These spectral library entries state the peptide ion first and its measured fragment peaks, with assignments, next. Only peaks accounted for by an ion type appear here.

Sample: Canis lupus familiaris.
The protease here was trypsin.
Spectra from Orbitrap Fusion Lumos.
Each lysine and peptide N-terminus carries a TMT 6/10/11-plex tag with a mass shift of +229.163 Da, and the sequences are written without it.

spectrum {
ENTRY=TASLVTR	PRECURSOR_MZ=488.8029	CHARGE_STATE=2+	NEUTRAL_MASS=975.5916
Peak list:
[112.0870,3] = immonium R-NH3 / [158.0926,15] = y1-NH3
[175.1192,56] = y1 / [230.1707,100] = whole tag
[259.1407,21] = y2-NH3 / [276.1670,5] = y2
[303.2240,6] = a1 / [331.2190,26] = b1
[402.2561,13] = b2 / [461.2949,6] = a3
[471.2801,8] = b3-H2O / [574.3779,16] = a4
[575.3522,6] = y5 / [584.3632,13] = b4-H2O
[602.3742,86] = b4 / [646.3912,24] = y6
[673.4471,7] = a5 / [701.4428,40] = b5
[802.4883,12] = b6
}
Probability correct: 85%

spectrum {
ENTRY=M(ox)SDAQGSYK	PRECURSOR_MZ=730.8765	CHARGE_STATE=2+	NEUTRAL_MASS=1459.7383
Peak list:
[230.1699,100] = whole tag / [376.2759,39] = y1
[515.2673,64] = b3-CH4SO / [539.3396,23] = y2
[586.3032,18] = b4-CH4SO / [626.3691,14] = y3
[683.3923,44] = y4 / [714.3640,13] = b5-CH4SO
[794.4281,14] = y5-NH3 / [811.4503,15] = y5
[882.4898,44] = y6 / [997.5171,24] = y7
[1084.5494,22] = y8
}
Probability correct: 99%

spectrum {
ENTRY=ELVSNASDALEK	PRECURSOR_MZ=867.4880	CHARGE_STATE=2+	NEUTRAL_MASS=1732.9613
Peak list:
[230.1700,100] = whole tag / [331.2176,27] = a1
[359.2126,72] = b1 / [376.2758,42] = y1
[444.3028,19] = a2 / [472.2972,59] = b2
[505.3181,18] = y2 / [571.3645,22] = b3
[618.4039,13] = y3 / [658.4007,9] = b4
[689.4403,31] = y4 / [772.4387,10] = b5
[1045.5381,14] = b8 / [1163.6129,18] = y9
}
Probability correct: 99%

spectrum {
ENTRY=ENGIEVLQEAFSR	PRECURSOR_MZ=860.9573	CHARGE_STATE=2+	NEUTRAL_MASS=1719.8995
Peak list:
[175.1192,23] = y1 / [230.1698,99] = whole tag
[331.2181,63] = a1 / [359.2126,37] = b1
[480.2572,40] = y4 / [530.2775,49] = b3
[643.3594,38] = b4 / [772.4050,100] = b5
[850.4438,17] = y7 / [852.4426,31] = precursor-NH3++
[871.4747,63] = b6 / [949.5159,37] = y8
[984.5570,28] = b7 / [1078.5521,40] = y9
[1112.6243,17] = b8 / [1248.6512,34] = y11
[1312.6864,20] = b10 / [1362.6981,53] = y12
}
Probability correct: 99%